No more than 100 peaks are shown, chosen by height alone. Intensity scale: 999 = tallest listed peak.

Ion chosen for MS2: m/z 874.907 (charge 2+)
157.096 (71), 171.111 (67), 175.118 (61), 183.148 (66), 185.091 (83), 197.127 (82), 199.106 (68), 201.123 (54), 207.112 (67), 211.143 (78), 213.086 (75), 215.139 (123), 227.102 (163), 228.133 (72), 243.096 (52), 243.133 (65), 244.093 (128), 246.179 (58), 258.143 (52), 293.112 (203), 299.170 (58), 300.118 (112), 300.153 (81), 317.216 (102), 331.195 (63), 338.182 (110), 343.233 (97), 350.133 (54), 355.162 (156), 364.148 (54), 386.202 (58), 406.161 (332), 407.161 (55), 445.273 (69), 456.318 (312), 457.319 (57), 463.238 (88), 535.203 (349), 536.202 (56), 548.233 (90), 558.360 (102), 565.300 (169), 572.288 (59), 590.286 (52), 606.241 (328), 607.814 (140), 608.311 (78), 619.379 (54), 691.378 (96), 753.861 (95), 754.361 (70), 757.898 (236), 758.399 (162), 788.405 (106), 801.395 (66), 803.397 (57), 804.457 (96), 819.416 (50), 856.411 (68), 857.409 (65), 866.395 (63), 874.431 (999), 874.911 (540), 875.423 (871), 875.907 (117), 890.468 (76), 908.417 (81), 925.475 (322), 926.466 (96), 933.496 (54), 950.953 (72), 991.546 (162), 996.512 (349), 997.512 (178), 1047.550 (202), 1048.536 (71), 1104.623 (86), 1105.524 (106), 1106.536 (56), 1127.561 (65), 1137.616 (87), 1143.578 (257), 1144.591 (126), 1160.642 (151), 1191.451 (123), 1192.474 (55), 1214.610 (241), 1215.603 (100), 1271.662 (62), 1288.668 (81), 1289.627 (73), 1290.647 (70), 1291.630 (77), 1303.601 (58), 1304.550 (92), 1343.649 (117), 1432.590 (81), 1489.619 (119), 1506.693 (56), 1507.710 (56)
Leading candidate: (fo)-DVYEAFAHDDIQGLK
Conf.: 90%
Modified residues: formylation on the N-terminus
Molecular formula: C78H113N19O27
Calculated mass: 1747.8053 Da
Backbone bonds with an ion: 12 of 14
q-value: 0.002
Source protein: Cytochrome c (cyc, O66458)
Taxon: Aquifex aeolicus
Neutral mass: 1747.799 Da
Order not shown by the fragments: L14-K15
Fragment annotation: [(243.10, "b2"), (299.17, "int IQG"), (317.22, "y3"), (364.15, "int YEA"), (386.20, "y7-NH3++"), (406.16, "b3"), (407.16, "b3 M+1"), (445.27, "y4"), (463.24, "y8++"), (535.20, "b4"), (536.20, "b4 M+1"), (558.36, "y5"), (572.29, "y10++"), (606.24, "b5"), (607.81, "y11++"), (608.31, "y11++ M+1"), (753.86, "y13++"), (754.36, "y13++ M+1"), (788.41, "y7"), (803.40, "y14++"), (866.40, "p-NH3++"), (874.91, "p++"), (925.48, "y8"), (996.51, "y9"), (997.51, "y9 M+1"), (1143.58, "y10"), (1144.59, "y10 M+1"), (1191.45, "b10"), (1214.61, "y11"), (1215.60, "y11 M+1"), (1304.55, "b11"), (1343.65, "y12"), (1432.59, "b12"), (1489.62, "b13"), (1506.69, "y13")]

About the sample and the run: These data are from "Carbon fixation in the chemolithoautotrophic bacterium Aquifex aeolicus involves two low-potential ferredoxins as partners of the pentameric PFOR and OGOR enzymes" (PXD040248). The sample was obtained from Aquifex aeolicus. Conditions of this sample: strain: VF5; material: cells; medium: SME mineral medium with thiosulfate under H2/CO2; time: late exponential phase; extract: total protein extract (5% SDS), S-Trap digestion. The peptides come from proteins digested with trypsin. Instrument used: Q Exactive. Fragmentation used: HCD.